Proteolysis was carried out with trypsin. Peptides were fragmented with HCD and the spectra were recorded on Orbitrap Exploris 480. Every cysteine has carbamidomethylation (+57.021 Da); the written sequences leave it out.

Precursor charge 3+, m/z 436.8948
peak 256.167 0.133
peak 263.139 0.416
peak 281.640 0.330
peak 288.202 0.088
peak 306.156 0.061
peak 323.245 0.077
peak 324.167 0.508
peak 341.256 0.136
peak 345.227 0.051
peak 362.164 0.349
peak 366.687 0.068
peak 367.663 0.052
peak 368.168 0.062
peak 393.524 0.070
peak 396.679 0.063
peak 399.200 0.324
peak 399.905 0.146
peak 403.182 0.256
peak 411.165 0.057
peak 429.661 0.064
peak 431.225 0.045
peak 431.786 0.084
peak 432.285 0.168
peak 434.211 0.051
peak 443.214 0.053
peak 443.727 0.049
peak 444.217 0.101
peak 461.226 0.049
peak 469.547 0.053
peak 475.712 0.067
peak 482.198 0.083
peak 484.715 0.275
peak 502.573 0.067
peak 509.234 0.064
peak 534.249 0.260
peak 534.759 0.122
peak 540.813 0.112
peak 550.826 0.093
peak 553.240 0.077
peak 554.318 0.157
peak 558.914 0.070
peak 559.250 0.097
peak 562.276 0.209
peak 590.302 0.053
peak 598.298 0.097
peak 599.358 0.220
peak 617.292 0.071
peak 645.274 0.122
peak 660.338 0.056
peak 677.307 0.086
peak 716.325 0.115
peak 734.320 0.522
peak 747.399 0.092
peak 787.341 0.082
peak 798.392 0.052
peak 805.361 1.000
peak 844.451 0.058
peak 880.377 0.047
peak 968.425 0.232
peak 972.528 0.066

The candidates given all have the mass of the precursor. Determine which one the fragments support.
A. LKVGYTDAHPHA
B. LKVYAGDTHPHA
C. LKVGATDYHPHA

Answer: B (LKVYAGDTHPHA). Matching b and y ions: 7 for A, 15 for B and 7 for C.

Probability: 99%
Assigned peaks: 263.139 (internal-VY) | 281.640 (y5^2+) | 306.156 (y3-H2O) | 323.245 (b3-H2O) | 324.167 (y3) | 341.256 (b3) | 367.663 (y7^2+) | 399.200 (y11^3+) | 403.182 (y8^2+) | 411.165 (internal-GDTH) | 431.225 (p-NH3^3+) | 443.214 (y4-H2O) | 461.226 (y4) | 475.712 (y9-H2O^2+) | 484.715 (y9^2+) | 534.249 (y10^2+) | 562.276 (y5) | 598.298 (y11^2+) | 677.307 (y6) | 734.320 (y7) | 747.399 (b7) | 787.341 (y8-H2O) | 805.361 (y8) | 968.425 (y9)